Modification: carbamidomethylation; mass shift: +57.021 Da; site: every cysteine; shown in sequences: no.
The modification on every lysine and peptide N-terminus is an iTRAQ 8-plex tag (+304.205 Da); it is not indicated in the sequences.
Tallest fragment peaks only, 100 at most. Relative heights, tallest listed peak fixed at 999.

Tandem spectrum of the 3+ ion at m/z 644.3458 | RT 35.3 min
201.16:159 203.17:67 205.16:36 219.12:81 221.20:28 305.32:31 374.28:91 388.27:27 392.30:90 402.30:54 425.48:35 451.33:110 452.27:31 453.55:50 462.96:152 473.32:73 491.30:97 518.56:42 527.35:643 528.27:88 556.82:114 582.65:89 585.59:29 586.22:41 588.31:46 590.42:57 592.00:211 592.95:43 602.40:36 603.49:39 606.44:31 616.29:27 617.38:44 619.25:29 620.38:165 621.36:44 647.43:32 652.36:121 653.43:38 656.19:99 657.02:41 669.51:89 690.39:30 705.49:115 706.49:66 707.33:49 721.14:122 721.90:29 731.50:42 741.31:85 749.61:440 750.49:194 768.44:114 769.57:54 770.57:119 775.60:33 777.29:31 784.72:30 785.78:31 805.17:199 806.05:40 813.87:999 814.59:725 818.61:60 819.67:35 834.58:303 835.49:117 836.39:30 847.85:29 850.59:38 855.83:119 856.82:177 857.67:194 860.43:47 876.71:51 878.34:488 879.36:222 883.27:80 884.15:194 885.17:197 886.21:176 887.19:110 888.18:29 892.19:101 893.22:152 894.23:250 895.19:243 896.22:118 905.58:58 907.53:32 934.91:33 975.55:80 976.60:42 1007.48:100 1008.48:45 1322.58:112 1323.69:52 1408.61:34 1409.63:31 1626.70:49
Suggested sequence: SVEEEERVW[+31.9898]K
ID confidence: 90%
Next best: n/a
Modifications: dioxidation on W9
Calculated monoisotopic mass: 1930.0257 Da
Explained intensity: 36%
Cleavages seen: 9 of 9
From protein: Ribosome-binding protein 1 (Rrbp1, F1M853)
Order not shown by the fragments: none
Peaks accounted for: 392.30 (b1) | 451.33 (y1) | 452.27 (y1 isotope) | 462.96 (y4^2) | 473.32 (b2-H2O) | 491.30 (b2) | 527.35 (y5^2) | 582.65 (b7^2) | 592.00 (y6^2) | 602.40 (b3-H2O) | 620.38 (b3) | 621.36 (b3 isotope) | 652.36 (y2-NH3) | 653.43 (y2-NH3 isotope) | 656.19 (y7^2) | 669.51 (y2) | 721.14 (y8^2) | 731.50 (b4-H2O) | 741.31 (b9^2) | 749.61 (b4) | 768.44 (y3) | 769.57 (y3 isotope) | 770.57 (y9^2) | 860.43 (b5-H2O) | 878.34 (b5) | 879.36 (b5 isotope) | 907.53 (y4-NH3) | 1007.48 (b6) | 1008.48 (b6 isotope)

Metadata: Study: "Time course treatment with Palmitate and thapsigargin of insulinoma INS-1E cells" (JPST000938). Organism: Rattus rattus. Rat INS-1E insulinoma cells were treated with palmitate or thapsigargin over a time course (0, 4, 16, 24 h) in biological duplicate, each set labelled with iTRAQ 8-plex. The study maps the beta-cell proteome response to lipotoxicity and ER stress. The sample: material: INS-1E insulinoma cells; strain: INS-1E. The digesting enzyme was trypsin. Instrument = LTQ Orbitrap Velos; fragmentation = CID. Fragments were measured at unit resolution, so match them within 0.5 m/z.